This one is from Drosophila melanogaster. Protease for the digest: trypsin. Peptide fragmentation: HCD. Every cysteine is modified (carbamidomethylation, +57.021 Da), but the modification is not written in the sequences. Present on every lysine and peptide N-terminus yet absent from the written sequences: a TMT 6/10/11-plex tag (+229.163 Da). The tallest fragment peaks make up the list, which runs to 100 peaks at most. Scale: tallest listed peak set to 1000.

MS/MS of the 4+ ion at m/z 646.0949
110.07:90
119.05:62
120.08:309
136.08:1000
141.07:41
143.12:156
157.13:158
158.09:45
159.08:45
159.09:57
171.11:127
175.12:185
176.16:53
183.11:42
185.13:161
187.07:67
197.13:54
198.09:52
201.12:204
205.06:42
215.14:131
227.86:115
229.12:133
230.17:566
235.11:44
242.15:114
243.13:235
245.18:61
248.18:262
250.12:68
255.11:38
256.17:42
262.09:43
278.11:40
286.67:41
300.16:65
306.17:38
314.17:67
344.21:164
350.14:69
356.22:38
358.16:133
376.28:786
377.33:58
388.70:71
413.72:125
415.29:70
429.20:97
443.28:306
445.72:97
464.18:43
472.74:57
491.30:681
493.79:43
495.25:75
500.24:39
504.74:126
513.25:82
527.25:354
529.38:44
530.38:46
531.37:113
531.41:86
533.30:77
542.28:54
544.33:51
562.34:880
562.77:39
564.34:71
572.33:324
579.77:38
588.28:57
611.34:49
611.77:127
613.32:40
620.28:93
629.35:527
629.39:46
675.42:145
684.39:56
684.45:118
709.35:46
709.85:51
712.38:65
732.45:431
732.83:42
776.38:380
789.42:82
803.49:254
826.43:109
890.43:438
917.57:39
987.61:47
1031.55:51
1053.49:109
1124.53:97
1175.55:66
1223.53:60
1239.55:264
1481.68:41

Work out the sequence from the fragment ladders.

The neutral mass of the precursor (m/z 646.0949, 4+) is 2580.350 Da.

The y-ion series, read from the C-terminus, with a start of 19.018 (water plus a proton):
y1 376.28: +357.26 = K(+229.16)
y2 491.30: +115.02 = D
y3 562.34: +71.04 = A
y4 675.42: +113.08 = L/I
y5 732.45: +57.03 = G
y6 803.49: +71.04 = A
y8 987.61: +184.12 = maybe A + L/I; order not shown
Subtract the last y ion from the whole peptide (MH+): 1593.75 = an open gap

b ions read from the N-terminal end; the starting point is a proton (1.007):
b1 344.21: +343.20 = N with the terminal +229.16
b2 443.28: +99.07 = V
b3 572.33: +129.05 = E
b4 629.35: +57.02 = G
b5 776.38: +147.03 = M(+15.99)
b6 890.43: +114.05 = N
b7 1053.49: +163.06 = Y
b8 1124.53: +71.04 = A
b9 1239.55: +115.02 = D
b11 1481.68: +242.13 = maybe E + L/I; order not shown

Given the precursor mass, the b ion at 1481.68 and the y ion at 987.61 break bonds that are 113.08 apart: L/I

The steps fix NVEGM(ox)NYAD<242.13>L<184.12>AGLADK, where a mass stands for residues that they leave open. I and L are not distinguished.

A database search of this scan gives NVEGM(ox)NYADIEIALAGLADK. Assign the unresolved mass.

Gap 242.13 -> IE (242.127)
Gap 184.12 -> AL (184.121)
Its calculated mass is 2580.351 Da, and the precursor gives 2580.350.

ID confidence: 0.99
Fragment assignments: y1 (376.28) | y2 (491.30) | y3 (562.34) | y4 (675.42) | y5 (732.45) | y6 (803.49) | y8 (987.61) | b1 (344.21) | b2 (443.28) | b3 (572.33) | b4 (629.35) | b5 (776.38) | b6 (890.43) | b7 (1053.49) | b8 (1124.53) | b9 (1239.55) | b11 (1481.68) | b4-H2O (611.34) | b5-CH4SO (712.38) | b6-CH4SO (826.43) | b9-CH4SO (1175.55) | a2 (415.29) | a3 (544.33) | internal GL-CO (143.12) | internal IA-CO (157.13) | internal EG-CO (159.08) | internal GL (171.11) | internal IA (185.13) | internal EG (187.07) | internal VE-CO (201.12) | internal GM(ox) (205.06) | internal IE-CO (215.14) | internal VE (229.12) | internal YA (235.11) | internal LAG (242.15) | internal IE (243.13) | internal NY-CO (250.12) | internal ALA (256.17) | internal M(ox)N (262.09) | internal NY (278.11) | internal ADI (300.16) | internal EIA (314.17) | internal YAD (350.14) | internal IEI (356.22) | internal DIE (358.16) | internal ADIE (429.20) | internal NYAD (464.18) | immonium Y (136.08) | cleaved tag (230.17)